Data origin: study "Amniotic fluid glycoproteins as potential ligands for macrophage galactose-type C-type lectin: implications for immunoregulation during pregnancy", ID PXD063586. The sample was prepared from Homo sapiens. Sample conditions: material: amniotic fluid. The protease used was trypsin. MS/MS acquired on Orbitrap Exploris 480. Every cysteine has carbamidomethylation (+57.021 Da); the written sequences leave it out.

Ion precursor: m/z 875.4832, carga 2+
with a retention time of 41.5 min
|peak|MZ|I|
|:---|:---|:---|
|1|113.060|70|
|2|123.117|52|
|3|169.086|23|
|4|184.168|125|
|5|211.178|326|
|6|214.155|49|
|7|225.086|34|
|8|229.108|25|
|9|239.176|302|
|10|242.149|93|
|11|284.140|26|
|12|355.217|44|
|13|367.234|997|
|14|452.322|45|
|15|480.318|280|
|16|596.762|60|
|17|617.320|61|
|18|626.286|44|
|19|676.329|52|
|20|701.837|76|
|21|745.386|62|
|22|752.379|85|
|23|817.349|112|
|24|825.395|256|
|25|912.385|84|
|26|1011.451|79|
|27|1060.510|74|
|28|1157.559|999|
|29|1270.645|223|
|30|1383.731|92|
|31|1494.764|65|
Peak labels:
  617.320 y5
  745.386 y6
  1060.510 y8
  1157.559 y9
  1270.645 y10
  1383.731 y11
  239.176 b2
  367.234 b3
  480.318 b4
  1494.764 y12-NH3
  211.178 a2
  452.322 a4
  214.155 int(QI-CO)
  242.149 int(QI)
  284.140 int(PW)
ID: (+26.02)-IVQILPWEQNEQVK (confidence 85%)
Modifications: an acetaldehyde adduct on the N-terminus
Matched intensity: 75%
Bond coverage: 7 of 13
Protein match: Apolipoprotein B-100 (APOB, P04114)
Protein's organism: Homo sapiens
Neutral mass: 1748.952 Da
Residues whose order the peaks leave open: I1-V2, W7-E8, N10-K14